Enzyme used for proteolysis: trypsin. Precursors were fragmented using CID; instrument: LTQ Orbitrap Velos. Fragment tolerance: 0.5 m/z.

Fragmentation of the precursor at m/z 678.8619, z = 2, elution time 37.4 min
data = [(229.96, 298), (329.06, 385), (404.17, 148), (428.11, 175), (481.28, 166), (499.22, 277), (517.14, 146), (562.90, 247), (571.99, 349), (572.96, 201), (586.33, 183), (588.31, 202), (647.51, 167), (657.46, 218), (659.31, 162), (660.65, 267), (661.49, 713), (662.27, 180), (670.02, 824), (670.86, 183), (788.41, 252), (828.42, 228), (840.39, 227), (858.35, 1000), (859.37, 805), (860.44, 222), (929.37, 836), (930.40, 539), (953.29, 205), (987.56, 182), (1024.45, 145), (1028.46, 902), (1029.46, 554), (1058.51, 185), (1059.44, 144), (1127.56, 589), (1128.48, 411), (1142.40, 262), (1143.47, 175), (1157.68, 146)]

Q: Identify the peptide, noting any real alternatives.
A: AQVAQAEAALASAR
Estimated confidence: 99%
Alternatives: none close

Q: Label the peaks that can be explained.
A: 670.02 [parent-H2O(2+)], 499.22 [y(5)-H2O], 788.41 [y(8)], 840.39 [b(9)], 588.31 [y(6)], 1058.51 [y(11)], 987.56 [y(10)], 481.28 [b(5)-NH3], 659.31 [y(7)], 404.17 [y(4)], 1157.68 [y(12)], 517.14 [y(5)], 1024.45 [b(11)], 1059.44 [y(11) 13C]

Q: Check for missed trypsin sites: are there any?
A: No missed sites.

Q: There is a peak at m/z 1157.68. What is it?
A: The peak at m/z 1157.68 comes from y(12), that is, the last 12 residues (VAQAEAALASAR), charge 1+.